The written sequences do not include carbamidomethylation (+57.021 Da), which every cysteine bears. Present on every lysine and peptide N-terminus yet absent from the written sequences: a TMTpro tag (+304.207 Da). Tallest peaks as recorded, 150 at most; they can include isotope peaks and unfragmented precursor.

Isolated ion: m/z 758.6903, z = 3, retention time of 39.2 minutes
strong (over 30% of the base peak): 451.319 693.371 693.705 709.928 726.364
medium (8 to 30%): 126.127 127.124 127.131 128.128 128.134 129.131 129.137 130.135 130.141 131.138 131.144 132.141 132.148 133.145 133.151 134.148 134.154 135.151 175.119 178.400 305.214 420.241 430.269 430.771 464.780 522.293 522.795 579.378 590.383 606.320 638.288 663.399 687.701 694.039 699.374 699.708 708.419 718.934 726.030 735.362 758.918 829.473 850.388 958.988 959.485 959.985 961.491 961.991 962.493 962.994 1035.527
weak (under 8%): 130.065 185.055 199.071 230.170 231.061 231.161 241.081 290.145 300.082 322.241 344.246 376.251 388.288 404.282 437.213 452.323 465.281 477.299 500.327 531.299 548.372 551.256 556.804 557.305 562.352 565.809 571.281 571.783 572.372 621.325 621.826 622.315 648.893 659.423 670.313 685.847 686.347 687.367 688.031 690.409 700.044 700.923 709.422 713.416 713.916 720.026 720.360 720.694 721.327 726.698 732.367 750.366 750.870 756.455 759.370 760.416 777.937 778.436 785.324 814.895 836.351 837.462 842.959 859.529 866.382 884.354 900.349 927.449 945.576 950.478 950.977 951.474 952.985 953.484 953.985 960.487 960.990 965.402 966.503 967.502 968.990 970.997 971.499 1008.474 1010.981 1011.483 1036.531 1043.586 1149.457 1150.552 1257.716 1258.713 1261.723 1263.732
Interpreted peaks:
tag reporter	126.127
tag reporter	127.124
tag reporter	127.131
tag reporter	128.128
tag reporter	128.134
tag reporter	129.131
tag reporter	129.137
tag reporter	130.135
tag reporter	130.141
tag reporter	131.138
tag reporter	131.144
tag reporter	132.141
tag reporter	132.148
tag reporter	133.145
tag reporter	133.151
tag reporter	134.148
tag reporter	134.154
tag reporter	135.151
b_1²⁺	231.161
tag ion	305.214
b_3²⁺	344.246
b_5²⁺	430.269
b_5²⁺ iso1	430.771
y_1	451.319
y_1 iso1	452.323
b_6-H3PO4²⁺	464.780
b_6-H3PO4²⁺ iso1	465.281
b_7-H3PO4²⁺	522.293
b_7-H3PO4²⁺ iso1	522.795
y_2-NH3	562.352
b_7²⁺	571.281
b_7²⁺ iso1	571.783
y_2	579.378
b_9-H3PO4²⁺	670.313
y_3-H2O	690.409
y_3	708.419
y_3 iso1	709.422
parent-H3PO4³⁺	726.030
parent-H3PO4³⁺ iso1	726.364
parent-H3PO4³⁺ iso2	726.698
y_4	837.462
b_5	859.529
y_5	966.503
y_5 iso1	967.502
y_6-H3PO4	1035.527
y_6-H3PO4 iso1	1036.531
b_7-H3PO4	1043.586
y_7-H3PO4	1150.552
Interpretation: RLLGDS(ph)DS(ph)EEEQK (0.99)
PTMs: phosphorylation on S6 and phosphorylation on S8
Monoisotopic mass: 2273.0475 Da
Error: +0.7 ppm
Share of listed intensity explained: 41%
Cleavages seen: 9 of 12
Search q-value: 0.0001
Protein: HIRA-interacting protein 3 (HIRIP3, Q9BW71)
Protein positions: 284-296
Protein's organism: Homo sapiens
Order not shown by the fragments: G4-D5, S6-D7

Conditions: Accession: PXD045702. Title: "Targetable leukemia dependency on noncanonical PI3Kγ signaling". The sample under study is from Homo sapiens. The sample: extract: phosphopeptide enrichment (Fe-NTA). The enzyme used for digestion was trypsin. Fragment spectra were generated by HCD and measured on Orbitrap Fusion Lumos.